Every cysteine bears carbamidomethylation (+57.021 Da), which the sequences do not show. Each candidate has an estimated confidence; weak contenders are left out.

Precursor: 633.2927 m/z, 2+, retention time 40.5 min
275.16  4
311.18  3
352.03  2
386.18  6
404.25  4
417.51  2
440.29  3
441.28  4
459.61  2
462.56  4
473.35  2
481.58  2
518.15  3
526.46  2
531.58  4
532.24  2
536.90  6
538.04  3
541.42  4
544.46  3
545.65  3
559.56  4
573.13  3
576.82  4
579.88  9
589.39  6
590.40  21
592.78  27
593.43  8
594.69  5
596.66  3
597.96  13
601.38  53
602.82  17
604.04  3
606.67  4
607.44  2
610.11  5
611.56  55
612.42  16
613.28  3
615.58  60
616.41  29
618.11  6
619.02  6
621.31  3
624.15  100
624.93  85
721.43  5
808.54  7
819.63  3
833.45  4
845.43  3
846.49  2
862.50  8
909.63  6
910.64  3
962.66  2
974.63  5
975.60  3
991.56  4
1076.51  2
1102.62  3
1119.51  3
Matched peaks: 275.16 [y2 +QK], 404.25 [y3 +E], 833.45 [y7], 862.50 [b7], 991.56 [b8 +E], 1119.51 [b9 +Q], 386.18 [y3-H2O], 845.43 [b7-NH3], 624.15 [precursor-H2O(2+)]
Candidates, best first:
- (carb)-M(ox)LEGRTDEQK (55%)

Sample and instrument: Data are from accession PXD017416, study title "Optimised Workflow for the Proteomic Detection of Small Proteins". This one is from Bacillus subtilis subsp. subtilis str. 168. Conditions of this sample: strain: 168 trp+; material: cells; extract: Lys-C digest; method: LTQ Orbitrap Elite, CID. The fragmentation method was CID. Fragment m/z values are accurate only to about 0.5.